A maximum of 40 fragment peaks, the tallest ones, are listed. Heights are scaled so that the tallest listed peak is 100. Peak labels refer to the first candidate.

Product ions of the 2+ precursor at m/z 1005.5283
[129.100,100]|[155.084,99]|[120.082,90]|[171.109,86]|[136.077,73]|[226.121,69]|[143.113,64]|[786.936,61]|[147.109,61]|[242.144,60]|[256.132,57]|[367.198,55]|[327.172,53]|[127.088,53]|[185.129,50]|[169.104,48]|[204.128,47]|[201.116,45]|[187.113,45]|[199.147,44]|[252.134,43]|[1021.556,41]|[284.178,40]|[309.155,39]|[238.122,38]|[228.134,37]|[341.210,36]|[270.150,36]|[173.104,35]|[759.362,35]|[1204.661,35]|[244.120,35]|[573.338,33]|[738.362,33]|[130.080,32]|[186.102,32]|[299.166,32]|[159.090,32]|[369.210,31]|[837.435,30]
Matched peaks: 367.198 y3+; 738.362 y6+; 837.435 y7+; 1021.556 y9+; 155.084 b2+; 226.121 b3+; 327.172 b4+; 309.155 b4-H2O+; 127.088 a2+; 136.077 immonium Y
Peptide: GPATSIEYAVALVEELYGK
Match confidence: 90%
Mods: none
Chemical formula: C92H144N20O30
Monoisotopic mass: 2009.0357 Da
Mass error: +3.1 ppm
Explained intensity: 28%
Precursor neutral mass: 2009.042 Da
Order not shown by the fragments: G1-P2, S5-V10, A11-L12, E14-L16, Y17-K19

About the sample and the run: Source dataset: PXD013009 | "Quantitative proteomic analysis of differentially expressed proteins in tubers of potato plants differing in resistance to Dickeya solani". The sample was taken from Solanum tuberosum. Sample conditions: material: tuber tissue. Proteins were cut into peptides with trypsin. Instrument of acquisition: Q Exactive.